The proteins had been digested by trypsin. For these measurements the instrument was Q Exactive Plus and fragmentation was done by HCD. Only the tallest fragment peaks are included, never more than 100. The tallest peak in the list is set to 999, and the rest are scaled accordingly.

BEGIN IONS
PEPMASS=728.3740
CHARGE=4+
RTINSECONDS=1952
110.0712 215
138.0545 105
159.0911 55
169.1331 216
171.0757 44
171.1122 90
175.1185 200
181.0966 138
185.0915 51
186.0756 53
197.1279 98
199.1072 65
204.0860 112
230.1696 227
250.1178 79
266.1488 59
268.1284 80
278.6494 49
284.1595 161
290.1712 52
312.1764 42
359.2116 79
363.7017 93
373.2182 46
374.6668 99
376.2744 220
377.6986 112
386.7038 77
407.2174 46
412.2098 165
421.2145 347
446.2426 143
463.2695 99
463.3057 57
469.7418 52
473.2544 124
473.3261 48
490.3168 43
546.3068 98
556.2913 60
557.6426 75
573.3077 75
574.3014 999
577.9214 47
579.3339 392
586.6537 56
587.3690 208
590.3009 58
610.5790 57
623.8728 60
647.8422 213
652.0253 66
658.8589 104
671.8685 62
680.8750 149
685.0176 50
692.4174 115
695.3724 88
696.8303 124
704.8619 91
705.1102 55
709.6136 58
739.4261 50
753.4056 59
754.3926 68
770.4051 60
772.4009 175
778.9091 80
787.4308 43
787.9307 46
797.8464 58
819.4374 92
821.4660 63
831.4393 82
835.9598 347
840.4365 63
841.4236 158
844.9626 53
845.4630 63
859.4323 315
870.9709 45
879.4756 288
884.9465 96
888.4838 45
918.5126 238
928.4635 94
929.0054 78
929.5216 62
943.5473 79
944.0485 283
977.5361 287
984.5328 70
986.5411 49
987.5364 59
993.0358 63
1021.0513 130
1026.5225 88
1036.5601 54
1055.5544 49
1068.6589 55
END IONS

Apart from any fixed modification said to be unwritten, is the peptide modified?
Yes, the following: a TMT 6/10/11-plex tag on the N-terminus, a TMT 6/10/11-plex tag on K13 and phosphorylation on S14.

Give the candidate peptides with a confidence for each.
1. (tmt)-ESQPTSPVSPDNK(tmt)S(ph)PELPGLHR - 0.99

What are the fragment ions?
ion	m/z
b3	574.3014
y5	579.3339
y13-H3PO4++	835.9598
b6	859.4323
y14-H3PO4++	879.4756
y16-H3PO4++	977.5361
y8	918.5126
cleaved tag	230.1696
internal-PV-CO	169.1331
imm(H)	110.0712
y1	175.1185
b5	772.4009
internal-SPV	284.1595
b6-H2O	841.4236
b2	446.2426
internal-PT-H2O	181.0966
y17-H3PO4++	1021.0513
y6	692.4174
a3	546.3068
internal-PV	197.1279
y13++	884.9465
y14++	928.4635
internal-GL	171.1122
y16++	1026.5225
a6	831.4393
y11++	778.9091
b1	359.2116
y15-H3PO4++	929.0054
b5-H2O	754.3926
internal-PT	199.1072
y7	821.4660
b3-H2O	556.2913
internal-SPV-H2O	266.1488
y9-H3PO4	987.5364
y13+++	590.3009
y5++	290.1712
internal-SP	185.0915
b8	1055.5544
y12-H3PO4++ 13C	787.9307
y12-H3PO4++	787.4308
y2	312.1764